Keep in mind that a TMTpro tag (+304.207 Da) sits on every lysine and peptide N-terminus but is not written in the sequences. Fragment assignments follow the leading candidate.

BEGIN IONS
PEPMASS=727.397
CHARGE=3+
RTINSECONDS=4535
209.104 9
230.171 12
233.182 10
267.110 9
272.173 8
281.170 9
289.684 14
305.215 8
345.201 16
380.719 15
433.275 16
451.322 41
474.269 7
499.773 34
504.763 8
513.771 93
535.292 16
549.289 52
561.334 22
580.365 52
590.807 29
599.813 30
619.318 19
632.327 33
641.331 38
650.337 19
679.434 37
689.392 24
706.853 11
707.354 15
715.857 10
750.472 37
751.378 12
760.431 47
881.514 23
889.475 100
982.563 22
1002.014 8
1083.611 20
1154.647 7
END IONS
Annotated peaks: 451.322 y(1) +K, 580.365 y(2) +E, 679.434 y(3) +V, 750.472 y(4) +A, 881.514 y(5) +M, 982.563 y(6) +T, 1083.611 y(7) +T, 1154.647 y(8) +A, 433.275 b(1) +Q, 561.334 b(2) +Q, 689.392 b(3) +Q, 760.431 b(4) +A, 889.475 b(5) +E, 513.771 b(6)++ +H, 549.289 b(7)++ +A, 599.813 b(8)++ +T, 650.337 b(9)++ +T, 715.857 b(10)++ +M, 751.378 b(11)++ +A, 504.763 b(6)-H2O++, 590.807 b(8)-H2O++, 641.331 b(9)-H2O++, 706.853 b(10)-H2O++, 209.104 int HA, 267.110 int EH, 305.215 intact tag, 707.354 b(10)-H2O++ 13C
First choice: QQQAEHATTMAVEK 99%
Mods: only the fixed ones | Chemical formula: C80[13C]14H156N22[15N]4O30S | Theoretical neutral mass: 2179.1552 Da | Explained intensity: 80% | Taxon: Mus musculus | Precursor neutral mass: 2179.169 Da | Order not shown by the fragments: none

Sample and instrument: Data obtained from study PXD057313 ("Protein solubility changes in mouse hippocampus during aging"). The sample is from Mus musculus. Sample details: run type: fraction series; material: hippocampus; fraction: 34. Digest: trypsin. For these measurements the instrument was Orbitrap Exploris 480 and fragmentation was done by HCD.